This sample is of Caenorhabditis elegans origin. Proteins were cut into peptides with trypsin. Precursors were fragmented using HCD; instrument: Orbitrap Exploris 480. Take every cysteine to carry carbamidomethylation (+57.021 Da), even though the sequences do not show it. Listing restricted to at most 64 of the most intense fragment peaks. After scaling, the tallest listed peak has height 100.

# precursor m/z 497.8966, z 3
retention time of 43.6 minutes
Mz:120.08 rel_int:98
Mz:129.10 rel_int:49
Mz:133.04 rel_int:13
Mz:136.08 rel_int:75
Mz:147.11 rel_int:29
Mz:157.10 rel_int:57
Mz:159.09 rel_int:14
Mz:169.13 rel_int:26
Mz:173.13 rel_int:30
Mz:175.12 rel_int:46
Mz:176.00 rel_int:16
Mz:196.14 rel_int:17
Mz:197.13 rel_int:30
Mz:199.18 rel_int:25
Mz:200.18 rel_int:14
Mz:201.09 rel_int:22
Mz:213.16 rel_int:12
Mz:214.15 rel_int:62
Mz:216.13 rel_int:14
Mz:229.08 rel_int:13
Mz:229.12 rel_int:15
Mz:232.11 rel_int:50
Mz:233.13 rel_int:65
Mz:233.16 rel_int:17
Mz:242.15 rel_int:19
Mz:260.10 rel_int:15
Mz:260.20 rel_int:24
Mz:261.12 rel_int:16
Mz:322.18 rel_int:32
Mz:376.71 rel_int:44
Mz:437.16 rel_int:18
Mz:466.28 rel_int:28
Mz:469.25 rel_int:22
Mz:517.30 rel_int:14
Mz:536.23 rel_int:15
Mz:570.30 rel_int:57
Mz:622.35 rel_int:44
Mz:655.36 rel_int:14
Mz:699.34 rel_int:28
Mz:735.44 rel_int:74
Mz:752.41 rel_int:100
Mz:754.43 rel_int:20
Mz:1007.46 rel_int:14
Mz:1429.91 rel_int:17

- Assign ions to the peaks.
  120.08: immonium F, 136.08: immonium Y, 175.12: y1, 322.18: y2, 437.16: b4, 469.25: y3, 570.30: y4, 699.34: y5

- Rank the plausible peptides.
  YDGTLDQETFFR
P(correct): 0.99

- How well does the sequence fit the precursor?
  That is an error of +0.1 ppm, since the calculated m/z is 497.8965.